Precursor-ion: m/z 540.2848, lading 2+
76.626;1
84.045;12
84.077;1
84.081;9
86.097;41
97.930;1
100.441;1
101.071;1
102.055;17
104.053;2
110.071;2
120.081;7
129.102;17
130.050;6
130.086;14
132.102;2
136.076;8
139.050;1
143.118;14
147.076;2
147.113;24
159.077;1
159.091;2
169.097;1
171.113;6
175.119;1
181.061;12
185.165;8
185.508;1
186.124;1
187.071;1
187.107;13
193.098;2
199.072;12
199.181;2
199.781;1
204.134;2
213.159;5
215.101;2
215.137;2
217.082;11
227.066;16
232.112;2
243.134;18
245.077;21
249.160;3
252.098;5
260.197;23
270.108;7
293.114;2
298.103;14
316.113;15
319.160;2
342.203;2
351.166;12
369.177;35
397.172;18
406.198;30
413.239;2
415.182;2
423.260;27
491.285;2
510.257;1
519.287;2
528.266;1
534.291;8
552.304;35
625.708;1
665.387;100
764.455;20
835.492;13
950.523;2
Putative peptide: EDAVIEYLK
Confidence in the match: 99%
Modified residues: none | Elemental formula: C49H78N10O17 | Theoretical neutral mass: 1078.5546 Da | Explained intensity: 79% | Backbone bonds with an ion: 8 of 8 | Protein's organism: Nematostella vectensis | Observed mass: 1078.555 Da | Order taken from the database: none
Annotated peaks:
147.11	y1 +K
260.20	y2 +L
423.26	y3 +Y
552.30	y4 +E
665.39	y5 +I
764.46	y6 +V
835.49	y7 +A
950.52	y8 +D
245.08	b2 +ED
316.11	b3 +A
415.18	b4 +V
528.27	b5 +I
129.10	y1-18
130.09	y1-17
534.29	y4-18
227.07	b2-18
298.10	b3-18
397.17	b4-18
510.26	b5-18
102.06	a1
217.08	a2
143.12	internal AV-28
159.08	internal DA-28
171.11	internal AV
185.17	internal VI-28
187.07	internal DA
213.16	internal VI
215.14	internal IE-28
243.13	internal IE
293.11	internal EY
342.20	internal VIE
406.20	internal IEY
413.24	internal AVIE
84.05	imm(E-18)
84.08	imm(K-17)
86.10	imm(L/I)
136.08	imm(Y)

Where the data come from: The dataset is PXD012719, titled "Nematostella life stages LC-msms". The sample was taken from Nematostella vectensis. The enzyme used for digestion was trypsin. Instrument: Q Exactive. Where isotope peaks gave a fragment's charge, it was converted to its singly charged m/z.